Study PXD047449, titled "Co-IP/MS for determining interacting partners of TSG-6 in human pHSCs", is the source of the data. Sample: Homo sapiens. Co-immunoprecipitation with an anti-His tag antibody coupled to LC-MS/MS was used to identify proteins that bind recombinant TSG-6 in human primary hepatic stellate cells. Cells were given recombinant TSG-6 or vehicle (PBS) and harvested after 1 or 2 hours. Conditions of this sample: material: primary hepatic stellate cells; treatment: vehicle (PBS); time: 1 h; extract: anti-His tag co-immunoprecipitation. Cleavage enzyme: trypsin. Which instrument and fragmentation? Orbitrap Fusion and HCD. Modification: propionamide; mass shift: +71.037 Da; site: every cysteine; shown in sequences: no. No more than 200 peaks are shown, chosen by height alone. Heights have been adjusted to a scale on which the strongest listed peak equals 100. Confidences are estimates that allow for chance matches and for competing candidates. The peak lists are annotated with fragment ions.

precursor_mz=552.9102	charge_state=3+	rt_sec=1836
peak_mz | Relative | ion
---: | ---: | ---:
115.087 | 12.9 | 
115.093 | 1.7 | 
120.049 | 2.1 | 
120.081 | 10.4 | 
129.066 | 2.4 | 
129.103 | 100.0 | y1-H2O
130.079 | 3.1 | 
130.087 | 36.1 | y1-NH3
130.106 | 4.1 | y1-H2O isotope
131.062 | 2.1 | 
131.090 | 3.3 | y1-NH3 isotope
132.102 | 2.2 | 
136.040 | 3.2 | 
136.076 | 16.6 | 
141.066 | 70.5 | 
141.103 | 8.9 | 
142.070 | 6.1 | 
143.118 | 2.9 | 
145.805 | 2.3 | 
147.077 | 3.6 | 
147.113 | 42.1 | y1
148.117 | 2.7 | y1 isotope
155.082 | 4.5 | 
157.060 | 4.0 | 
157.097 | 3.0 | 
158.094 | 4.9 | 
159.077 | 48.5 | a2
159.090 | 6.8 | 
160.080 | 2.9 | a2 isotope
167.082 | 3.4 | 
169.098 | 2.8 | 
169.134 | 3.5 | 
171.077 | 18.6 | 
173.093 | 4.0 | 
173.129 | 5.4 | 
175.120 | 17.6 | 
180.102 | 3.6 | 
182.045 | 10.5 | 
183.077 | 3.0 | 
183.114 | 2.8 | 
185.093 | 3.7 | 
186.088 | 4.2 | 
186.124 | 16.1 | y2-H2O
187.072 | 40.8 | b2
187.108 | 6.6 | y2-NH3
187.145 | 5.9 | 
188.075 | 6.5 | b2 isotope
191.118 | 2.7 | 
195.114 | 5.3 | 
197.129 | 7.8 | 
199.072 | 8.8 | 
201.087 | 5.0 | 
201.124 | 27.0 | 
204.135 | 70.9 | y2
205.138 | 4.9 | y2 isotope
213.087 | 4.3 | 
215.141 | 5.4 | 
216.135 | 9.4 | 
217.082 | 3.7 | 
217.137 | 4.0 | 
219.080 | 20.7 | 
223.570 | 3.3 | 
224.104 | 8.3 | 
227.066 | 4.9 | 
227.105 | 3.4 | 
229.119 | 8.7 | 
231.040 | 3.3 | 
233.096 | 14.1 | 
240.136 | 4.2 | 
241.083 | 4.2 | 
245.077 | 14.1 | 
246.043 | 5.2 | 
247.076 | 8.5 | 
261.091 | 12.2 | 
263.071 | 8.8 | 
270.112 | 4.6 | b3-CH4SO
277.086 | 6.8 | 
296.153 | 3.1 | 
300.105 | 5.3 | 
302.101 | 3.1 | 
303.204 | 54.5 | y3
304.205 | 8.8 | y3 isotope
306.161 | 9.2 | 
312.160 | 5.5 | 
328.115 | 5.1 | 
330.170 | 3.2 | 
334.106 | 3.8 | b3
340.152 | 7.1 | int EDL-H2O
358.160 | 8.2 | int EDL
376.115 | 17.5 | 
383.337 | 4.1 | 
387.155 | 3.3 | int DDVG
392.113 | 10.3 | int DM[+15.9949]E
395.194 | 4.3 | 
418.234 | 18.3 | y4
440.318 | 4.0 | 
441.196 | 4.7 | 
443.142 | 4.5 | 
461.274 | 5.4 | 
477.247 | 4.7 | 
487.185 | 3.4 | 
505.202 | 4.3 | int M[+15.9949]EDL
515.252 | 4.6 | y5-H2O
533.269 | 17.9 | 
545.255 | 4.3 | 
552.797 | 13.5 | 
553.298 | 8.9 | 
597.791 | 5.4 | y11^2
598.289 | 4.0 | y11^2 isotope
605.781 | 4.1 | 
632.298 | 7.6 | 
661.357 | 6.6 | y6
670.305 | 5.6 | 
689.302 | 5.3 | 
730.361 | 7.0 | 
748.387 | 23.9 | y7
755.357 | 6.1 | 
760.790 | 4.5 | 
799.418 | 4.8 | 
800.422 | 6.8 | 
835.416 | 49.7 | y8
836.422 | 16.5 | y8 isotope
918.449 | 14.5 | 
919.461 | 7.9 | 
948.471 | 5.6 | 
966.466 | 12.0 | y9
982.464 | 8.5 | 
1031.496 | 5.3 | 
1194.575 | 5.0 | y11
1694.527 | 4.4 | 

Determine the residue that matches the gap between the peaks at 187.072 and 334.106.
A gap of 147.034 fits methionine (M) with oxidation, residue mass 147.035.

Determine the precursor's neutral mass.
1655.709 Da, from (m/z − 1.00728) × 3.

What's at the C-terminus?
That is lysine (K).

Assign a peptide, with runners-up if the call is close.
ADM[+15.9949]EDLMSSKDDVGK
Probability correct: 85%
Alternatives: ADMEDLM[+15.9949]SSKDDVGK, probability 15%
The site of the modification is ambiguous.

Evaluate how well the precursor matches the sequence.
The calculated value is m/z 552.9079, and the resulting error is +4.2 ppm.

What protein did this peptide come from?
Myosin-10 (MYH10, P35580), residues 1511 to 1525.